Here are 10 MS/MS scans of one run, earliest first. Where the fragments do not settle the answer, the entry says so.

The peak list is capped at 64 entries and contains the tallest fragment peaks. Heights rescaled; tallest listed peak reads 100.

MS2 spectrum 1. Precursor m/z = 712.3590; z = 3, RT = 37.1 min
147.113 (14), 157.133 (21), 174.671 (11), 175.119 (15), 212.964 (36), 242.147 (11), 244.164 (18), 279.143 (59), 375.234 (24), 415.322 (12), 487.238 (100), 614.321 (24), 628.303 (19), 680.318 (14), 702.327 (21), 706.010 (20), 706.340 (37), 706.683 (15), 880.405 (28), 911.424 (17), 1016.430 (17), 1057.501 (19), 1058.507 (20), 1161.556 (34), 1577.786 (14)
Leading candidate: RREDTLSDSSQQLQDSLR as its M+1 isotope
Assignment confidence: 90%
Elemental formula: C84H144N30O35; Bond coverage: 6 of 17; Source protein: ELKS/RAB6-interacting/CAST family member 1 (ERC1, A0A3Q1NKD1); Location: 820-837; Protein's organism: Bos taurus; Observed mass: 2134.055 Da (M+1 peak); Order not fixed by the main ion series: E3-D4, T5-D8, S9-Q12, L13-D15, S16-L17
Fragment assignments:
175.119,y1
242.147,int QL
279.143,b4++
375.234,y3
487.238,b8++
702.327,b12++
706.010,precursor-H2O+++
706.340,precursor-NH3+++
880.405,b15++
911.424,y16++
1577.786,y14

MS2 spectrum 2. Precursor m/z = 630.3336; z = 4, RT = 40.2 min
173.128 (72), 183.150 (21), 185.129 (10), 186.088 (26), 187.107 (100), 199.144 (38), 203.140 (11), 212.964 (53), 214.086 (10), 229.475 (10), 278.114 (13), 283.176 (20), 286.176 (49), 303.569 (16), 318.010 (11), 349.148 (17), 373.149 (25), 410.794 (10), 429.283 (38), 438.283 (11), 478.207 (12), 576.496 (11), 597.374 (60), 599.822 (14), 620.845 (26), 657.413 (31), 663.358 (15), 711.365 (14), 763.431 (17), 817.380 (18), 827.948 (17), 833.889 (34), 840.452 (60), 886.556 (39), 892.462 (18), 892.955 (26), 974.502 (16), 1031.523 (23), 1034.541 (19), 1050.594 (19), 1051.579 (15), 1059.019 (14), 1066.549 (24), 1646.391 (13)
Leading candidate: SVVVANYEESIKM[+15.9949]PINEPAPGKK as its M+2 isotope
Assignment confidence: 98%
Elemental formula: C111H182N28O36S; Bond coverage: 11 of 22; Source protein: 4-hydroxyphenylpyruvate dioxygenase (HPD, Q5EA20); Location: 226-248; Protein's organism: Bos taurus; Observed mass: 2517.305 Da (M+2 peak); Order not fixed by the main ion series: S1-V2, A5-Y7, S10-I11, K12-M13, P14-I15, N16-E17, P18-A19, P20-K23
Fragment assignments:
187.107,b2
283.176,int PGK
286.176,b3
349.148,int ANY
429.283,y4
597.374,y6
663.358,y12++
711.365,y19+++
763.431,y14++
827.948,y15++
840.452,y8
892.462,y16++
892.955,y16++ 13C
1034.541,y19-CH4SO++
1050.594,y10
1066.549,y19++

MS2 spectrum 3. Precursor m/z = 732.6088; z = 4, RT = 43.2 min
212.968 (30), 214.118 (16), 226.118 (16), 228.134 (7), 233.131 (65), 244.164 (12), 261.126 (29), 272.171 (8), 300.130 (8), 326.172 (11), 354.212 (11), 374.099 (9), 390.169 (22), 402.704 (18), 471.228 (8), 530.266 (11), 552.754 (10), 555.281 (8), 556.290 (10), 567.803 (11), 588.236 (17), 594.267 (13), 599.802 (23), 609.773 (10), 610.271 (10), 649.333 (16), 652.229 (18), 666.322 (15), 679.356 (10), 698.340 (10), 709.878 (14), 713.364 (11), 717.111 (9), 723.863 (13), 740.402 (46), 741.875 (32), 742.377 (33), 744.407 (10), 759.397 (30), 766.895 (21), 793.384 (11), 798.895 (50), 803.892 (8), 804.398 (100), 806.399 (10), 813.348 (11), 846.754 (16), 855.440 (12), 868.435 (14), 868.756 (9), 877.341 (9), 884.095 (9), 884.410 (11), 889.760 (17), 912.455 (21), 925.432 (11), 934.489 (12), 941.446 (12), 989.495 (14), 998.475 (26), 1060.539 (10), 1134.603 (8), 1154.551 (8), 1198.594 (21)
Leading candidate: MLEM[+31.9898]DPQKVNINGGAVSLGHPIGM[+15.9949]SGAR
Assignment confidence: 50%
Other candidates: M[+31.9898]LEMDPQKVNINGGAVSLGHPIGM[+15.9949]SGAR [40%]
Source protein: Acetyl-CoA acetyltransferase, mitochondrial (ACAT1, Q29RZ0); Location: 361-388; Protein's organism: Bos taurus; Observed mass: 2926.406 Da
Fragment assignments (top candidate):
214.118,int VN
226.118,int PQ
228.134,int NI
300.130,int NGGA
354.212,int PQK
402.704,y8++
471.228,y9++
530.266,y6-CH4SO
552.754,b9++
556.290,y11++
567.803,y12-CH4SO++
594.267,y6
599.802,y12++
609.773,b10++
610.271,b10++ 13C
649.333,y13++
652.229,b5
666.322,b11++
709.878,y16-CH4SO++
713.364,y15++
740.402,y8-CH4SO
741.875,y16++
742.377,y16++ 13C
759.397,y23+++
766.895,y17-CH4SO++
798.895,y17++
804.398,y8
846.754,b24+++
855.440,y18++
877.341,b7
912.455,y19++
941.446,y9
998.475,y10
1134.603,y12-CH4SO
1198.594,y12

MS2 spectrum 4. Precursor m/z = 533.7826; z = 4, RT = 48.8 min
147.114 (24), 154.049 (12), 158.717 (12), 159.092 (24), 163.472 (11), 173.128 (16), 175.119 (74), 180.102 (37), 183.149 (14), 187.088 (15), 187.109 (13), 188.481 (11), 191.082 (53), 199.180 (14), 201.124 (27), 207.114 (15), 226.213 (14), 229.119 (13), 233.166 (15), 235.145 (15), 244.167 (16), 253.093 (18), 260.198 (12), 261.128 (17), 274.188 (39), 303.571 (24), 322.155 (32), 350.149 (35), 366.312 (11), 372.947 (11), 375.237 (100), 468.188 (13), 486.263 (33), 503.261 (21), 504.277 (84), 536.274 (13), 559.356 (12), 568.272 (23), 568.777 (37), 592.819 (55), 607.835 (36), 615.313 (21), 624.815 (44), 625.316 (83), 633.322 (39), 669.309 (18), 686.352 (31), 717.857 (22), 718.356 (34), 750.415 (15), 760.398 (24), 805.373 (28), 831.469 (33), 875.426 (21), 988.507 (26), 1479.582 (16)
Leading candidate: N[+0.9840]LKPIKPM[+15.9949]QFLGDEETVR
Assignment confidence: 85%
Other candidates: other [15%]
Elemental formula: C94H154N24O30S; Bond coverage: 8 of 17; Source protein: Phosphoglycerate mutase 1 (PGAM1, Q3SZ62); Location: 223-240; Protein's organism: Bos taurus; Observed mass: 2131.101 Da; Order not fixed by the main ion series: N1-L2, K3-F10, G12-D13
Fragment assignments:
175.119,y1
201.124,a2
229.119,b2
274.188,y2
375.237,y3
486.263,y4-H2O
504.277,y4
607.835,b10++
615.313,y5-H2O
633.322,y5
805.373,y7

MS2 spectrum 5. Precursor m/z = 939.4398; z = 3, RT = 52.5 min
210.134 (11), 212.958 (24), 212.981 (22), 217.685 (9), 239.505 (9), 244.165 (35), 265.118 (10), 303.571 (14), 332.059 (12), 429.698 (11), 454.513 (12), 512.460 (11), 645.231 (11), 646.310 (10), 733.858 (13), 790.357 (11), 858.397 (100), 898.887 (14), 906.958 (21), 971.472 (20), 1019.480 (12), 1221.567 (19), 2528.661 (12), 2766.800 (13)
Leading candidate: KKN[+0.9840]GNYC[+71.0371]VLQMDQSYIPDENEVR as its M+1 isotope
Assignment confidence: 45%
Other candidates: KKNGN[+0.9840]YC[+71.0371]VLQMDQSYIPDENEVR as its M+1 isotope [10%]; other [45%]
Observed mass: 2815.298 Da (M+1 peak)
Fragment assignments (top candidate):
429.698,y7++
646.310,y5
858.397,y7
971.472,y8
1221.567,y10

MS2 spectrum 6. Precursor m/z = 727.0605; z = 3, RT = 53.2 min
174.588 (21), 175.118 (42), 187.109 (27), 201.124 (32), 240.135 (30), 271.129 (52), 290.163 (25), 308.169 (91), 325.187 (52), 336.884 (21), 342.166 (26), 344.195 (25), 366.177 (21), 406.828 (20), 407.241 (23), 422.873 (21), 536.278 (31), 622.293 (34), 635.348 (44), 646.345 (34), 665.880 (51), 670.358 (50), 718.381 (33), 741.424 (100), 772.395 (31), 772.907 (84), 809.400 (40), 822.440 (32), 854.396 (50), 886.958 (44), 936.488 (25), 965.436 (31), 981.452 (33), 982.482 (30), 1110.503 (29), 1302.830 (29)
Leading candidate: GIHVEVPAAEANHLGPLQ[+0.9840]VAR
Assignment confidence: 80%
Other candidates: other [20%]
Observed mass: 2178.160 Da
Fragment assignments:
175.118,y1
290.163,b3-H2O
308.169,b3
366.177,int HVE
407.241,b4
536.278,b5
635.348,b6
741.424,y7
772.907,y15++
822.440,y16++
886.958,y17++
936.488,y18++

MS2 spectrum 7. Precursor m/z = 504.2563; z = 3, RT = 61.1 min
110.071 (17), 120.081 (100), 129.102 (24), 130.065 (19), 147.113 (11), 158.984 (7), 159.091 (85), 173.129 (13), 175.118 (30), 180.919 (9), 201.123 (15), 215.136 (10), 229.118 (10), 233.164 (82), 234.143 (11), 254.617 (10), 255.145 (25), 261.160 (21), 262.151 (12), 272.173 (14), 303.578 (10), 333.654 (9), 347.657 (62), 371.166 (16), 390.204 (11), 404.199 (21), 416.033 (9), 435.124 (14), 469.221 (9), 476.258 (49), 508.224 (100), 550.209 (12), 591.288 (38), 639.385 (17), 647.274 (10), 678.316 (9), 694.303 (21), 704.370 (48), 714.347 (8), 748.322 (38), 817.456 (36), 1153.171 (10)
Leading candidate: [+27.9949]-RGEHWLLDGFPR
Assignment confidence: 80%
Other candidates: other [20%]
Observed mass: 1509.747 Da
Fragment assignments:
110.071,H immonium
120.081,F immonium
159.091,W immonium
175.118,y1
201.123,int LD-CO
229.118,int LD
254.617,b4++
255.145,y2-NH3
272.173,y2
347.657,b5++
371.166,b3
404.199,b6++
476.258,y4
508.224,b4
591.288,y5
694.303,b5
704.370,y6
817.456,y7

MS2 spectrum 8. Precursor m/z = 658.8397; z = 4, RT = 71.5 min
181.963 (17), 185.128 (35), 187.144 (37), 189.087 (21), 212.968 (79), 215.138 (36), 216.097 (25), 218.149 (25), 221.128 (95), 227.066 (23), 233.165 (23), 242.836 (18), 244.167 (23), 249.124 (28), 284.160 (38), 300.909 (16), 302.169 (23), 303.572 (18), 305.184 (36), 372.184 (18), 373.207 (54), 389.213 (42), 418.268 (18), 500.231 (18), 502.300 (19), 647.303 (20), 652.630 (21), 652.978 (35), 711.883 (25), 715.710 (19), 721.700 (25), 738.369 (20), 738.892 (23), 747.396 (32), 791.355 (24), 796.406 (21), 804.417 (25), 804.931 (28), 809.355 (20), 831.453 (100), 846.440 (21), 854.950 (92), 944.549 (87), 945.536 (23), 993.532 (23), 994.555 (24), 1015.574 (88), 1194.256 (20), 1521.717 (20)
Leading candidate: TFTTQETITNAETAKEWFLLSAK as its M+2 isotope
Assignment confidence: 90%
Elemental formula: C119H184N28O39; Bond coverage: 10 of 22; Source protein: Glucose-6-phosphate isomerase (GPI, Q3ZBD7); Location: 212-234; Protein's organism: Bos taurus; Observed mass: 2631.330 Da (M+2 peak); Order not fixed by the main ion series: T1-F2, T3-T7, E12-K15, E16-L19, A22-K23
Fragment assignments:
218.149,y2
221.128,a2
249.124,b2
305.184,y3
418.268,y4
711.883,y12++
738.892,y13-NH3++
747.396,y13++
791.355,b7-H2O
804.417,y14++
809.355,b7
846.440,y15-NH3++
854.950,y15++
993.532,y8

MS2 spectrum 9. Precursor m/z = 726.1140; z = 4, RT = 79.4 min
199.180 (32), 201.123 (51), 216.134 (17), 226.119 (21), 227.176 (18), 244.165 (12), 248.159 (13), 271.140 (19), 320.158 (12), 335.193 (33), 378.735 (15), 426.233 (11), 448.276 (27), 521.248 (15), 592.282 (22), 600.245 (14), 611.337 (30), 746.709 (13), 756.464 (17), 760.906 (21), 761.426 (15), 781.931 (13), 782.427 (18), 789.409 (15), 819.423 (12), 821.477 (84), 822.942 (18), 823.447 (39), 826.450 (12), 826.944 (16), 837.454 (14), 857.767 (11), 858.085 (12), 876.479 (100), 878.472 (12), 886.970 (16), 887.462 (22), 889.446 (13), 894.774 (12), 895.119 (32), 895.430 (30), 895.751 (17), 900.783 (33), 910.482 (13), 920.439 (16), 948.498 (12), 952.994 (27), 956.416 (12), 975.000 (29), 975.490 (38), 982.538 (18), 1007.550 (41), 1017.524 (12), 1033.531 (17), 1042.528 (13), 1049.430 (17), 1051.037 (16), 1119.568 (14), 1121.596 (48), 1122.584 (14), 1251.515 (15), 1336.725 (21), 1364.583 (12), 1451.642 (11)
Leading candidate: SIEDFAHSSFQMALSKNWPLYLSTK as its M+1 isotope
Assignment confidence: 99%
Elemental formula: C133H198N32O39S; Bond coverage: 15 of 24; Source protein: Isocitrate dehydrogenase [NADP] cytoplasmic (IDH1, Q9XSG3); Location: 188-212; Protein's organism: Bos taurus; Observed mass: 2900.427 Da (M+1 peak); Order not fixed by the main ion series: S1-I2, F5-A6, S8-Q11, M12-A13, S15-K16, P19-L20, T24-K25
Fragment assignments:
201.123,b2
248.159,y2
335.193,y3
448.276,y4
611.337,y5
746.709,y19+++
819.423,y21+++
821.477,y7
826.450,y14++
826.944,y14++ 13C
857.767,y22+++
900.783,y23+++
956.416,b9-H2O
1007.550,y8
1042.528,y18-NH3++
1051.037,y18++
1119.568,y19++
1121.596,y9
1336.725,y11
1451.642,b13

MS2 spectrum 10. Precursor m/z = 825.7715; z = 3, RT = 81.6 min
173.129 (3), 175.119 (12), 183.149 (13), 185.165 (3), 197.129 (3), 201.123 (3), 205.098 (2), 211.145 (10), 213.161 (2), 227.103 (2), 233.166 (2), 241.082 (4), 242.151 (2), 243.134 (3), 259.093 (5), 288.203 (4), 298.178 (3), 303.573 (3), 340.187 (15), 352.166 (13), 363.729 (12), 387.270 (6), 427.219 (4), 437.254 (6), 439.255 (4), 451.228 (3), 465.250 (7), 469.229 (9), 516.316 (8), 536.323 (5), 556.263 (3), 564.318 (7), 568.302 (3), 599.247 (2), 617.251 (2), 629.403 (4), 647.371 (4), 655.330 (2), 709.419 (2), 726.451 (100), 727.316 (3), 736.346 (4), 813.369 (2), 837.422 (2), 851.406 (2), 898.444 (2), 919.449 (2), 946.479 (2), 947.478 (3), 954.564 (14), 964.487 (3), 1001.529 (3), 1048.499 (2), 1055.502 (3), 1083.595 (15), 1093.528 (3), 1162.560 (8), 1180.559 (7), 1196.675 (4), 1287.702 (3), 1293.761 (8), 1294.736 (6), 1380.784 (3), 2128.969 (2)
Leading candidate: FGFIVGSQGAESPLEEVPLEVLR as its M+2 isotope
Assignment confidence: 99%
Elemental formula: C113H177N27O35; Bond coverage: 16 of 22; Source protein: TBC1 domain family member 10A (TBC1D10A, F1MB46); Location: 92-114; Protein's organism: Bos taurus; Observed mass: 2474.293 Da (M+2 peak); Order not fixed by the main ion series: F1-G2, G6-A10, E16-V17
Fragment assignments:
175.119,y1
183.149,int PL-CO
185.165,int IV-CO
197.129,int VP
205.098,b2
211.145,int PL
213.161,int IV
241.082,int EE-H2O
243.134,int LE
259.093,int EE
288.203,y2
298.178,int SPL
340.187,int PLE
352.166,b3
363.729,y6++
387.270,y3
427.219,int ESPL
437.254,a4
439.255,int EVPL
465.250,b4
469.229,int PLEE
516.316,y4
536.323,a5
564.318,b5
568.302,int PLEEV
629.403,y5
647.371,y11++
709.419,y6-NH3
726.451,y6
946.479,b10-H2O
947.478,b10-H2O 13C
954.564,y8
964.487,b10
1083.595,y9
1093.528,b11
1162.560,b12-H2O
1180.559,b12
1196.675,y10
1293.761,y11
1380.784,y12

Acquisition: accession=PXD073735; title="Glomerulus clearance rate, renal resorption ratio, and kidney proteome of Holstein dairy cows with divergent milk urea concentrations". The origin of the sample is Bos taurus. Sample conditions: strain: German Holstein; material: kidney cortex and medulla; medium: total mixed ration, 15% crude protein. The enzyme used for digestion was trypsin. Which instrument? Q Exactive HF.